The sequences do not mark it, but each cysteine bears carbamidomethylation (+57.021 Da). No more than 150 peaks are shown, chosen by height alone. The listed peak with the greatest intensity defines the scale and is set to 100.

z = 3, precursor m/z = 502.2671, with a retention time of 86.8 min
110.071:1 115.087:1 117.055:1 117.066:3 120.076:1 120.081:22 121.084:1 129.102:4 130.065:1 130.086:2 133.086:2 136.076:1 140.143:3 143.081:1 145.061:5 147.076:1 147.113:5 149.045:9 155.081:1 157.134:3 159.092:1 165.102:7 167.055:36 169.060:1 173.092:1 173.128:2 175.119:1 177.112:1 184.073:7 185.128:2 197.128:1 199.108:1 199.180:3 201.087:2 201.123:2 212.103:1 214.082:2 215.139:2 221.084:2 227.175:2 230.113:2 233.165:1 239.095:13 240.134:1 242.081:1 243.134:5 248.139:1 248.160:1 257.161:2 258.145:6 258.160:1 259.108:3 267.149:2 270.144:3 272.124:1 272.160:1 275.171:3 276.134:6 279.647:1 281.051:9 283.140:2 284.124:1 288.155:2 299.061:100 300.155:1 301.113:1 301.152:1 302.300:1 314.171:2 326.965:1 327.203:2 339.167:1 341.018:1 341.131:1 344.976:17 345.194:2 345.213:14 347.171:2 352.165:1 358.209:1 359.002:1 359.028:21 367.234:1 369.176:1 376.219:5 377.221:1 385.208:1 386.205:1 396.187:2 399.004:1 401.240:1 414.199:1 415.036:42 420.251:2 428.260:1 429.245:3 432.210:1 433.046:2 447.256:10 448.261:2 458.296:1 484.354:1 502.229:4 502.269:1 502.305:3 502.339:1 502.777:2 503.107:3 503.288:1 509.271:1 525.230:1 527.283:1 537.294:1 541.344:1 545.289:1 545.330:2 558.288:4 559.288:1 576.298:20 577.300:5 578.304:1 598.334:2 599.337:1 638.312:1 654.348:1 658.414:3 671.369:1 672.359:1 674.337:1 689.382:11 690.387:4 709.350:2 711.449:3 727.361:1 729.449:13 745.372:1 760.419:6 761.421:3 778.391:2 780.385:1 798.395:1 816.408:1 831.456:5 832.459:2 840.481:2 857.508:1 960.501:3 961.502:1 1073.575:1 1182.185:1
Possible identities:
1) GSSSLLEAAIEATQK: 99%
Precursor error: +0.9 ppm
Cleavages seen: 11 of 14
Protein: Phosphoglycerate kinase (A0A0F7SEK8)
Species: Phaffia rhodozyma
Neutral mass: 1503.779 Da
Residues whose order the peaks leave open: G1-S2, S3-L5
Fragment assignments: 147.113 y1, 275.171 y2, 376.219 y3, 447.256 y4, 576.298 y5, 689.382 y6, 345.194 y6^2, 760.419 y7, 831.456 y8, 960.501 y9, 1073.575 y10, 537.294 y10^2, 145.061 b2, 432.210 b5, 545.289 b6, 674.337 b7, 745.372 b8, 816.408 b9, 129.102 y1-H2O, 130.086 y1-NH3, 257.161 y2-H2O, 258.145 y2-NH3, 358.209 y3-H2O, 429.245 y4-H2O, 558.288 y5-H2O, 279.647 y5-H2O^2, 671.369 y6-H2O, 672.359 y6-NH3, 214.082 b3-H2O, 301.113 b4-H2O, 414.199 b5-H2O, 527.283 b6-H2O, 727.361 b8-H2O, 798.395 b9-H2O, 117.066 a2, 502.269 precursor^3, 377.221 y3+i, 448.261 y4+i, 559.288 y5-H2O+i, 577.300 y5+i, 578.304 y5+2i, 690.387 y6+i, 761.421 y7+i, 832.459 y8+i, 961.502 y9+i

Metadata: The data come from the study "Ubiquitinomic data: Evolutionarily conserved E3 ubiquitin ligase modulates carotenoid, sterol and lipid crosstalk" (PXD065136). Source species: Phaffia rhodozyma. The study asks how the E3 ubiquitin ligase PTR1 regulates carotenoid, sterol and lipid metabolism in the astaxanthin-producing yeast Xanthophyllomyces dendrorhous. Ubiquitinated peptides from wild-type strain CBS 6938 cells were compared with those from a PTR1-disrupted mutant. Experimental condition: strain: CBS 6938; genotype: wild type; material: cells; time: 12 h culture; extract: K-ε-GG ubiquitin remnant peptide enrichment. For digestion, trypsin was used. The spectra come from Q Exactive HF-X, and fragmentation was by HCD.